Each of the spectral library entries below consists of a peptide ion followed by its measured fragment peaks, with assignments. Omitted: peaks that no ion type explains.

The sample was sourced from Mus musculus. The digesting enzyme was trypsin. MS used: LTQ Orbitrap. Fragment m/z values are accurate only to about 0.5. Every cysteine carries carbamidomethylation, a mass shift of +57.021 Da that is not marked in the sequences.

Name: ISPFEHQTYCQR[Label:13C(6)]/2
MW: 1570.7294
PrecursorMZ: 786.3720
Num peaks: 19
469.25 33 y3
500.07 21 y7(2+)
632.34 47 y4
677.65 99 y10-18(2+)
686.59 999 y10(2+)
711.42 34 b6
712.52 13 b6 isotope
729.88 86 y11(2+)
733.43 95 y5
777.39 279 prec-18(2+)
839.48 24 b7
840.43 11 b7 isotope
861.36 95 y6
862.43 20 y6 isotope
940.42 14 b8
998.43 134 y7
999.49 45 y7 isotope
1103.51 16 b9
1127.46 40 y8
Confidence: almost certain, 99%

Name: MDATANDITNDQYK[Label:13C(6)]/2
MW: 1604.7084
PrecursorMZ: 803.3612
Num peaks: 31
316.24 45 y2
318.21 57 b3
426.40 56 y3-18
427.30 67 y3-17
472.33 78 b5-18
490.29 79 b5
559.45 167 y4
586.22 55 b6-18
604.13 57 b6
656.21 259 y5-17
673.44 223 y5
680.23 191 y12(2+)
701.31 86 b7-18
702.34 132 b7-17
719.40 90 b7
737.88 54 y13(2+)
774.47 999 y6
794.54 459 prec-18(2+)
814.39 155 b8-18
832.49 121 b8
887.48 326 y7
933.47 53 b9
1002.55 345 y8
1047.36 105 b10
1116.50 832 y9
1162.37 144 b11
1187.62 411 y10
1288.58 276 y11
1290.56 50 b12
1435.58 78 b13-18
1453.51 91 b13
Confidence: almost certain, 99%

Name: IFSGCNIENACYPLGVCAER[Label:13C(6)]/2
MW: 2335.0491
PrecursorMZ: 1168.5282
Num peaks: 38
541.31 187 y4
640.46 22 y5
697.40 197 y6
698.34 25 y6 isotope
810.48 24 y7
907.41 999 y8
908.53 186 y8 isotope
921.50 44 b8
1018.53 26 b9-17
1035.33 56 b9
1038.73 132 y18(2+)
1070.51 300 y9
1071.53 104 y9 isotope
1088.67 53 b10-18
1089.57 65 b10-17
1106.46 67 b10
1230.60 213 y10
1231.65 102 y10 isotope
1248.48 38 b11-18
1249.38 44 b11-17
1250.31 28 b11-17 isotope
1266.74 82 b11
1267.54 28 b11 isotope
1301.60 137 y11
1302.66 74 y11 isotope
1412.59 151 b12-17
1413.48 80 b12-17 isotope
1415.65 172 y12
1416.66 67 y12 isotope
1429.47 205 b12
1430.56 101 b12 isotope
1527.59 21 y13-17
1544.73 153 y13
1545.79 96 y13 isotope
1657.59 29 y14
1658.74 26 y14 isotope
1795.63 95 b16
1796.70 62 b16 isotope
Confidence: almost certain, 99%

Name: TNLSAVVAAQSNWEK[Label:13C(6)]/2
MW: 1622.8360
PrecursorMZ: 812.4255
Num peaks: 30
468.39 254 y3
568.34 128 b6-18
582.39 590 y4
583.52 85 y4 isotope
586.42 164 b6
669.42 524 y5
670.35 96 y5 isotope
685.31 301 b7
738.47 185 b8-18
739.47 234 b8-17
756.41 305 b8
757.34 86 b8 isotope
797.39 472 y6
798.37 166 y6 isotope
803.31 527 prec-18(2+)
827.43 294 b9
868.42 751 y7
869.50 233 y7 isotope
939.49 999 y8
940.63 216 y8 isotope
955.38 347 b10
956.50 96 b10 isotope
1024.60 111 b11-18
1038.52 494 y9
1039.69 163 y9 isotope
1042.48 603 b11
1043.42 156 b11 isotope
1137.69 227 y10
1471.61 162 b14
1472.56 172 b14 isotope
Confidence: almost certain, 99%